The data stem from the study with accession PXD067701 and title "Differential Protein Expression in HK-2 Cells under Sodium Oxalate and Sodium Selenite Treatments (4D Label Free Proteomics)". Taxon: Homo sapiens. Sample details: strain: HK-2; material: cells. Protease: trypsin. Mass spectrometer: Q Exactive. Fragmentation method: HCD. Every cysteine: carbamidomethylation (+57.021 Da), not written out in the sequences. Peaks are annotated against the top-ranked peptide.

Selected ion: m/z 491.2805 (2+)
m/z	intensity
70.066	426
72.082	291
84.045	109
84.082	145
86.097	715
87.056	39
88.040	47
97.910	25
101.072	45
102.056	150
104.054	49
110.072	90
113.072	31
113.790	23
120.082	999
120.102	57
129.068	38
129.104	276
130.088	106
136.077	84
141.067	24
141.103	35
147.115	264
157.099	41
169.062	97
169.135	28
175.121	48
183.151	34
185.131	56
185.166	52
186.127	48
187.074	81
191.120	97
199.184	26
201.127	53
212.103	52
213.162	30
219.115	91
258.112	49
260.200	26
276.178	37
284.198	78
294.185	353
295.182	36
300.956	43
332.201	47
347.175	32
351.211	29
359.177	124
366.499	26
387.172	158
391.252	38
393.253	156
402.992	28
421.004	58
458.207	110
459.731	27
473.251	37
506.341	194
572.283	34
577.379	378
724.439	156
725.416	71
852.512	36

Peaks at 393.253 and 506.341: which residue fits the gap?
Here the gap is 113.088, a match for leucine or isoleucine (L/I) with its residue mass of 113.084.

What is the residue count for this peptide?
Residue count: 9.

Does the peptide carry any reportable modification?
Modifications to report: none.

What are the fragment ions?
147.115 is y1+, 294.185 is y2+, 393.253 is y3+, 506.341 is y4+, 577.379 is y5+, 852.512 is y8+, 187.074 is b2+, 258.112 is b3+, 129.104 is y1-H2O+, 130.088 is y1-NH3+, 169.062 is b2-H2O+, 387.172 is b4-H2O+, 458.207 is b5-H2O+, 102.056 is a1+, 101.072 is internal GA-CO, 129.068 is internal GA, 185.131 is internal AL, 185.166 is internal LV-CO, 191.120 is internal AF-CO, 213.162 is internal LV, 219.115 is internal AF, 332.201 is internal FAL, 347.175 is internal GAFA, 72.082 is V immonium, 84.045 is E-H2O immonium, 84.082 is K-NH3 immonium, 86.097 is L/I immonium, 120.082 is F immonium

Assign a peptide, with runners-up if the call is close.
EGAFALVFK, probability 0.99

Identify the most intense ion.
It is F immonium at m/z 120.082: the immonium ion of phenylalanine.

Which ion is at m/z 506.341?
You are looking at y4+ at m/z 506.341, which corresponds to the last 4 residues (LVFK), charge 1+.

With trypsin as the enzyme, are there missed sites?
It has none.